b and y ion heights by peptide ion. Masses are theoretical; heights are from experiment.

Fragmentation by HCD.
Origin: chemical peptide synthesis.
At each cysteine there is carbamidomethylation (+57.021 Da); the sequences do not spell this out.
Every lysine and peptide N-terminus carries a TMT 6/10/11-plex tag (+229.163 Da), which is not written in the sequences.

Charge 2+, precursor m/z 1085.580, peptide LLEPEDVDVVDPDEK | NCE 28
717.398 [1.00] y4
585.381 [0.50] b3
1453.762 [0.48] b11
505.318 [0.24] y2
926.503 [0.16] b6
1585.779 [0.16] y12
456.338 [0.15] b2
376.276 [0.13] y1
343.254 [0.12] b1
1140.599 [0.12] b8
832.425 [0.10] y5
1244.657 [0.10] y9
1030.562 [0.09] y7
1338.735 [0.06] b10
811.476 [0.05] b5
931.493 [0.05] y6
1025.572 [0.05] b7
1239.667 [0.05] b9
1665.842 [0.05] b13
1145.589 [0.03] y8
1359.684 [0.02] y10
1827.906 [0.02] y14
793.393 [0.01] y12 2+

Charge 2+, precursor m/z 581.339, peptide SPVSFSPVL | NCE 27
834.456 [1.00] b6
328.223 [0.52] y3
747.424 [0.22] b5
600.355 [0.13] b4
415.255 [0.11] y4
513.323 [0.11] b3
748.424 [0.06] y7
1030.577 [0.06] b8
231.170 [0.04] y2
132.102 [0.03] y1
317.202 [0.02] b1

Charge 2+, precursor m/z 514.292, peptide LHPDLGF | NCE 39
346.700 [1.00] b4 2+
480.313 [0.33] b2
343.254 [0.21] b1
166.086 [0.06] y1
431.753 [0.06] b6 2+
223.108 [0.05] y2
692.393 [0.04] b4
403.242 [0.03] b5 2+
336.192 [0.01] y3
548.271 [0.01] y5

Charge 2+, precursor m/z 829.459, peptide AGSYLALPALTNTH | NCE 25
905.529 [1.00] b7
156.077 [0.68] y1
753.389 [0.56] y7
792.445 [0.40] b6
257.124 [0.33] y2
472.215 [0.31] y4
371.167 [0.26] y3
721.408 [0.16] b5
1073.619 [0.15] b9
1186.703 [0.14] b10
1502.842 [0.13] b13
585.299 [0.11] y5
866.473 [0.08] y8
1287.751 [0.08] b11
1401.794 [0.08] b12
608.324 [0.07] b4
301.207 [0.05] b1
445.261 [0.04] b3
937.510 [0.04] y9
656.336 [0.03] y6
358.229 [0.02] b2
1050.594 [0.02] y10
1357.711 [0.01] y13

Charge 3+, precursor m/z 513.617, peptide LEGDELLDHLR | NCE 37
773.388 [1.00] b5
644.345 [0.92] b4
425.262 [0.69] y3
540.289 [0.66] y4
653.373 [0.61] y5
886.472 [0.24] b6
175.119 [0.23] y1
472.297 [0.17] b2
529.318 [0.14] b3
213.135 [0.13] y3 2+
766.457 [0.13] y6
288.203 [0.12] y2
343.254 [0.12] b1
327.190 [0.10] y5 2+
270.648 [0.08] y4 2+
383.732 [0.04] y6 2+
1114.583 [0.04] b8
626.325 [0.03] b9 2+
895.500 [0.02] y7
999.556 [0.01] b7
1067.548 [0.01] y9